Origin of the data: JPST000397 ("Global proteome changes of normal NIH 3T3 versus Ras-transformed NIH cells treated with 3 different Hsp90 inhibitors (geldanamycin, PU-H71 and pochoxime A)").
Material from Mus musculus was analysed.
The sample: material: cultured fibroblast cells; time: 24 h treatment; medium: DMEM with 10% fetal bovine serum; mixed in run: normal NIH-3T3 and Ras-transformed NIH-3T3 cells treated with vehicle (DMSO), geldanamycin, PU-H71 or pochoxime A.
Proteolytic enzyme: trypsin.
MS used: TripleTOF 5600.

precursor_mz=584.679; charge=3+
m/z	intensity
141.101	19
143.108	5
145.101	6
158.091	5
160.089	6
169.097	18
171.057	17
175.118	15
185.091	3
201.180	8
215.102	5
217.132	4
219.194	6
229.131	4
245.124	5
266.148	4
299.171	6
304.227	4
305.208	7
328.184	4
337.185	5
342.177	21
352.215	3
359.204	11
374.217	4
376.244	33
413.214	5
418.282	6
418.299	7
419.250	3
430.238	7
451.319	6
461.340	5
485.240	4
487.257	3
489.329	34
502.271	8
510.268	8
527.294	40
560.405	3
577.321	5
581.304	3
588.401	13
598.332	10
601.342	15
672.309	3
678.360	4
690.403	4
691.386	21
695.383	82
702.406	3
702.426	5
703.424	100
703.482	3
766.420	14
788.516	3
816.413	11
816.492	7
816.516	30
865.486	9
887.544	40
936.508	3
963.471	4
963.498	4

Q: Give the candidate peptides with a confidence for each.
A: (itraq8)-ALVDLAVAPAPAPSR 99%

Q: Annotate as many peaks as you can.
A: {"y1": 175.118, "y3": 359.204, "y4": 430.238, "y5": 527.294, "y6": 598.332, "y7": 695.383, "y8": 766.420, "y9": 865.486, "y10": 936.508, "b1": 376.244, "b2": 489.329, "b3": 588.401, "b4": 703.424, "b5": 816.516, "b6": 887.544, "y1-NH3": 158.091, "y2-NH3": 245.124, "y3-NH3": 342.177, "y4-NH3": 413.214, "y5-NH3": 510.268, "y6-NH3": 581.304, "y7-NH3": 678.360, "a2": 461.340, "a3": 560.405, "a5": 788.516, "internal AP-CO": 141.101, "internal AP": 169.097, "internal PS": 185.091, "internal VD": 215.102, "internal PAP": 266.148, "internal LVD": 328.184, "internal APAP": 337.185}

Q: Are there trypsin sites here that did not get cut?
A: No.

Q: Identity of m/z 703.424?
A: The identity of the m/z 703.424 peak is b4: the first 4 residues (ALVD), charge 1+.

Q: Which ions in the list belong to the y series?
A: y1, y3, y4, y5, y6, y7, y8, y9 and y10.

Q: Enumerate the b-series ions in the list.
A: b1, b2, b3, b4, b5 and b6.